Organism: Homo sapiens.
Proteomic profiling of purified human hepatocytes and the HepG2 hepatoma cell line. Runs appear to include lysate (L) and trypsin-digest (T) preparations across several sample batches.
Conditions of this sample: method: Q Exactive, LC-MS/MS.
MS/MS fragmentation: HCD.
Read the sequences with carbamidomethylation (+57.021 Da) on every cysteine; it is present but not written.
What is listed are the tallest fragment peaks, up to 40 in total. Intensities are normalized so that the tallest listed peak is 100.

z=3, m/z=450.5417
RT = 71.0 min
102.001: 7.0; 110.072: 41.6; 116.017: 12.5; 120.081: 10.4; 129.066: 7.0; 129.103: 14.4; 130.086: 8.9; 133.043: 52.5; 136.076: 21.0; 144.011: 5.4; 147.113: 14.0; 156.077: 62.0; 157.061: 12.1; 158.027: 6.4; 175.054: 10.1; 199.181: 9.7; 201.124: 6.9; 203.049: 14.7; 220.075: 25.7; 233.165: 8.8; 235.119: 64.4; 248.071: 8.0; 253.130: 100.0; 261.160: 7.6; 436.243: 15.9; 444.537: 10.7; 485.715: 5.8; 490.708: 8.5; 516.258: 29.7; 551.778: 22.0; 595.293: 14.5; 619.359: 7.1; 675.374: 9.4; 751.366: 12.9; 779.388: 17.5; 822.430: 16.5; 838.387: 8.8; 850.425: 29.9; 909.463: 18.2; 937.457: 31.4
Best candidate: CSACSRLYVPH - firm
Molecular formula: C56H88N18O17S2
Theoretical neutral mass: 1348.6016 Da
Matched intensity: 60%
From protein: Delta-1-pyrroline-5-carboxylate dehydrogenase, mitochondrial (ALDH4A1, P30038)
Order taken from the database: S5-V9
Fragment assignments: 253.130 [y2]; 235.119 [y2-H2O]; 156.077 [y1]; 133.043 [a1]; 110.072 [imm. H]; 516.258 [y8++]; 220.075 [a2]; 551.778 [y9++]; 136.076 [imm. Y]; 436.243 [y7++]; 595.293 [y10++]; 444.537 [p-H2O+++]; 490.708 [b8-H2O++]; 248.071 [b2]